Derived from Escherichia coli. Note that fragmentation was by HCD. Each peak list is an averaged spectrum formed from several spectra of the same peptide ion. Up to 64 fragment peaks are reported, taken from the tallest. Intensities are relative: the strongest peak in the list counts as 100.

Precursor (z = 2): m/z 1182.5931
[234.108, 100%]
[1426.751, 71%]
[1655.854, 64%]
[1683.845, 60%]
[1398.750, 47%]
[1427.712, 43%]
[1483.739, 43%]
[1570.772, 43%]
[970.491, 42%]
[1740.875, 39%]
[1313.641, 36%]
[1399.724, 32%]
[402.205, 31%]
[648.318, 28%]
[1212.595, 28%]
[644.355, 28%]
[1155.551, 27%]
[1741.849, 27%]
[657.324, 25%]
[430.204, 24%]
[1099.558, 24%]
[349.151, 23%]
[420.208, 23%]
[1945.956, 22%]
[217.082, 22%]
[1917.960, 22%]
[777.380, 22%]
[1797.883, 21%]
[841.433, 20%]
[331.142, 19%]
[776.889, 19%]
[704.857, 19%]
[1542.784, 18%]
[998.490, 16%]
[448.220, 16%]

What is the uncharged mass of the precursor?
2363.172 Da, the result of (m/z minus 1.00728) times 2.

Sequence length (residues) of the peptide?
Number of residues: 26.

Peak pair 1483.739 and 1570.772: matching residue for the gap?
gap=87.033; residue=serine (S); residue mass=87.032

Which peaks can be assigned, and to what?
234.108 is y2, 420.208 is y4, 841.433 is b9, 970.491 is b10, 1155.551 is b13, 1212.595 is b14, 1313.641 is b15, 657.324 is b15^2+, 1483.739 is b17, 1570.772 is b18, 1683.845 is b19, 1740.875 is b20, 1797.883 is b21, 217.082 is y2-NH3, 402.205 is y4-H2O, 777.380 is y8-NH3, 648.318 is b15-H2O^2+, 704.857 is b16-H2O^2+, 776.889 is b18-H2O^2+, 1542.784 is a18, 1655.854 is a19, 349.151 is int(GGFS)

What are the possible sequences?
AGSATVRPTEGAGGTLGSLGGFSVTN
How sure: confident, 99%

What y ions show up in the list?
y2 and y4.

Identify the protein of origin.
Outer membrane protein W (ompW, P0A915), residues 31 to 56.

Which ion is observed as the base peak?
m/z 234.108 is y2: the last 2 residues (TN), charge 1+.

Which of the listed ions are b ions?
b9, b10, b13, b14, b15, b17, b18, b19, b20 and b21.